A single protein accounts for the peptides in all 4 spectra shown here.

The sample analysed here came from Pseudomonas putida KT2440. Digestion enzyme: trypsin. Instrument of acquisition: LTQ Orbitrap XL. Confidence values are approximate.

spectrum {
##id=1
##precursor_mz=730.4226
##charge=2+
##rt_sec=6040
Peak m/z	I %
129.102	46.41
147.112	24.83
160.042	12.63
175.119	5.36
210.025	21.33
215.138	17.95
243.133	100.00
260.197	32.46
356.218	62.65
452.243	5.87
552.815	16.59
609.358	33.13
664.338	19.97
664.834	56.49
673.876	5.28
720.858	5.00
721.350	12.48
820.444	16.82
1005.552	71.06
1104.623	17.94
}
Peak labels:
147.11 → y(1) +K
260.20 → y(2) +L
820.44 → y(8)
1005.55 → y(10) +GK
1104.62 → y(11) +V
552.82 → y(11) 2+
609.36 → y(12) 2+ +L
673.88 → y(13) 2+ +E
243.13 → b(2) +IE
356.22 → b(3) +L
129.10 → y(1)-H2O
215.14 → a(2)
Proposed sequence: IELVGKDGSTTVLK
Conf.: 99%

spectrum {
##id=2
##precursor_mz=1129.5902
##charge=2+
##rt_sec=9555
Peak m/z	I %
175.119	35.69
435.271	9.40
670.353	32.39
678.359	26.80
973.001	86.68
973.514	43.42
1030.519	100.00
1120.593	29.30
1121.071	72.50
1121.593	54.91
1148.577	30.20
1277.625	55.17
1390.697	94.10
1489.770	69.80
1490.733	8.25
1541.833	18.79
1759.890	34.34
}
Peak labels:
175.12 → y(1) +R
435.27 → y(3) +IF
678.36 → y(6) +AGD
1148.58 → y(10)
1277.63 → y(11) +E
1390.70 → y(12) +L
1489.77 → y(13) +V
1759.89 → y(16) +GNV
973.00 → y(18) 2+ +GK
1030.52 → y(19) 2+ +D
670.35 → b(7)
1120.59 → parent-H2O 2+
1121.07 → parent-NH3 2+
Proposed sequence: VVDGKGNVVLEQNVEAGDIFR
Conf.: 99%

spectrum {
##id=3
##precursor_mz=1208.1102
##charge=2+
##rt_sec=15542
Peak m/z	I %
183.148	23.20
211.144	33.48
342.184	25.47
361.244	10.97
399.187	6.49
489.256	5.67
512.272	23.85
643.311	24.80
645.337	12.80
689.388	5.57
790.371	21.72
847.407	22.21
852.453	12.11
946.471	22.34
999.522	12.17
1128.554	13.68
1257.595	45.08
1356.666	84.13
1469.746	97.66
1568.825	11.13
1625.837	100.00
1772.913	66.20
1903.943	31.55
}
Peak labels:
361.24 → y(3) +LTK
689.39 → y(6) +NDV
852.45 → y(7) +Y
999.52 → y(8) +F
1128.55 → y(9) +E
1257.60 → y(10) +E
1356.67 → y(11) +V
1469.75 → y(12) +I
1568.83 → y(13) +V
1625.84 → y(14) +G
1772.91 → y(15) +F
1903.94 → y(16) +M
399.19 → b(4)
512.27 → b(5) +I
643.31 → b(6) +M
790.37 → b(7) +F
847.41 → b(8) +G
946.47 → b(9) +V
183.15 → internal-PI-CO
211.14 → internal-PI
342.18 → internal-PIM
489.26 → internal-PIMF
645.34 → internal-PIMFGV
Proposed sequence: VSDPIMFGVIVEEFYNDVLTK
Conf.: 99%

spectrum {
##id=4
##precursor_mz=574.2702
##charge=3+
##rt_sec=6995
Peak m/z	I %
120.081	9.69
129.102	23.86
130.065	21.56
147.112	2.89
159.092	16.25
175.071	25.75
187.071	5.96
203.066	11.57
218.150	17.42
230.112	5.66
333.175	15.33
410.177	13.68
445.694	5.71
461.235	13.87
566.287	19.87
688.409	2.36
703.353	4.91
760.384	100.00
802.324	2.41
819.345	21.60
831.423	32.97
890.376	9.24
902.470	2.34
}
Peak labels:
147.11 → y(1) +K
218.15 → y(2) +A
333.18 → y(3) +D
461.24 → y(4) +Q
703.35 → y(6) +EL
760.38 → y(7) +G
831.42 → y(8) +A
203.07 → b(2) +DS
819.35 → b(7)
410.18 → b(7) 2+
890.38 → b(8) +A
445.69 → b(8) 2+
129.10 → y(1)-H2O
802.32 → b(7)-NH3
175.07 → a(2)
187.07 → internal-GE
159.09 → imm. W
Proposed sequence: DSGKMWNAAGELQDAK
Conf.: 99%

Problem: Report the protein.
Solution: Isocitrate dehydrogenase [NADP] (idh, Q88FS1).

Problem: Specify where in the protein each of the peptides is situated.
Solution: IELVGKDGSTTVLK (199-212), VSDPIMFGVIVEEFYNDVLTK (262-282), DSGKMWNAAGELQDAK (360-375), VVDGKGNVVLEQNVEAGDIFR (438-458).

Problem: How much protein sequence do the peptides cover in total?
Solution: They cover 72 of 741 residues (10%).